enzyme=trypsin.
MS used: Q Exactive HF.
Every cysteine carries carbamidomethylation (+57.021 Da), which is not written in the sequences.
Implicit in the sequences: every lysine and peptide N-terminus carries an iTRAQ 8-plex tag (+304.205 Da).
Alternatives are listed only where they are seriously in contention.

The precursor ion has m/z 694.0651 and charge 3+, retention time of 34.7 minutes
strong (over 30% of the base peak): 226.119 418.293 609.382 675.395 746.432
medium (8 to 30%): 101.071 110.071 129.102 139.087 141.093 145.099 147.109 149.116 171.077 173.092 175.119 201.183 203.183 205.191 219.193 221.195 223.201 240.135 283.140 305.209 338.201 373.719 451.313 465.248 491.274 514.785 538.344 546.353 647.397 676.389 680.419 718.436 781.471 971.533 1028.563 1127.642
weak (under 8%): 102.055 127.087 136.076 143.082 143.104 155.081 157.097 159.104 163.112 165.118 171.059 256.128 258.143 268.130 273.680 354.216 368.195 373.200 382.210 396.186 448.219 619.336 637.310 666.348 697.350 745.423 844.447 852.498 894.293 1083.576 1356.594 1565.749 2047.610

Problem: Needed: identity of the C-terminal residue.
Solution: That is lysine (K).

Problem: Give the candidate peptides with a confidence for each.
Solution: {"LQEAPQGVTATAASK": "almost certain, 99%"}

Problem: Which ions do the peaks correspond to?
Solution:
imm Q 101.071
imm E 102.055
internal-GVT 258.143
internal-PQG 283.140
cleaved tag 305.209
b1 418.293
y1 451.313
y2 538.344
b2 546.353
y3 609.382
a3 647.397
b3 675.395
y4 680.419
a4 718.436
b4 746.432
y5 781.471
y6 852.498
b6 971.533
b7 1028.563
b8 1127.642